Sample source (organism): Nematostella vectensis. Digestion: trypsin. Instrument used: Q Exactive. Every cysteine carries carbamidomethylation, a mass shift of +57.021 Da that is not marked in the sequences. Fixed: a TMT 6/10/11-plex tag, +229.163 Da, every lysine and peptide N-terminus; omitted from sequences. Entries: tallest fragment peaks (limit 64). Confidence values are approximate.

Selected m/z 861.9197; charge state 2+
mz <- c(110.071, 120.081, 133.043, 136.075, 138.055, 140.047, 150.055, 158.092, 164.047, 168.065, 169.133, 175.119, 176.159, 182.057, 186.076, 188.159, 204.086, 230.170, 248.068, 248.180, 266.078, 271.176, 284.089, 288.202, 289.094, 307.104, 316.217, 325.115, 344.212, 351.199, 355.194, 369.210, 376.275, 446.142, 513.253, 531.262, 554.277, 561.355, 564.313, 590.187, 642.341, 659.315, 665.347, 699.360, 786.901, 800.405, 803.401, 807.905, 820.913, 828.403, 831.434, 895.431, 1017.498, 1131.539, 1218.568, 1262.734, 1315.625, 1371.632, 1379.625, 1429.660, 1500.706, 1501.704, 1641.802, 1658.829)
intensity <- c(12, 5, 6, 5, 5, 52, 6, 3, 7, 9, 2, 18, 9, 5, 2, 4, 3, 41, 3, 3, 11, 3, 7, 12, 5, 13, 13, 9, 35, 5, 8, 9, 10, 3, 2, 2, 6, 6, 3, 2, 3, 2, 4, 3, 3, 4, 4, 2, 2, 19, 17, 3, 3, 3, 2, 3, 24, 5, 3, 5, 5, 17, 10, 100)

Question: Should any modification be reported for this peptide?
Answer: Yes, list oxidation on M8.

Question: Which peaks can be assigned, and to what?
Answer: 120.081 imm F; 158.092 y1-NH3; 175.119 y1; 230.170 tag ion; 271.176 y2-NH3; 288.202 y2; 316.217 a1; 344.212 b1; 564.313 y4; 642.341 b4; 699.360 b5; 800.405 a6; 828.403 b6; 831.434 y7-CH4SO; 895.431 y7; 1017.498 y9-CH4SO; 1131.539 y10-CH4SO; 1218.568 y11-CH4SO; 1315.625 y12-CH4SO; 1371.632 b11-CH4SO; 1379.625 y12

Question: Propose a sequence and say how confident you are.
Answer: NPSNGEPM[+15.9949]SFELR
Posterior probability: 99%
Could also be: none in contention

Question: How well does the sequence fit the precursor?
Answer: Taking 861.9196 as the calculated m/z, the error equals +0.2 ppm.

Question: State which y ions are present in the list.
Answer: y1, y2, y4, y7 and y12.

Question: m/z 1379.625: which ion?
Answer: The annotation at m/z 1379.625 is y12, which stands for the last 12 residues (PSNGEPMSFELR), charge 1+.

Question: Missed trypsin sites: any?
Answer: The peptide contains none.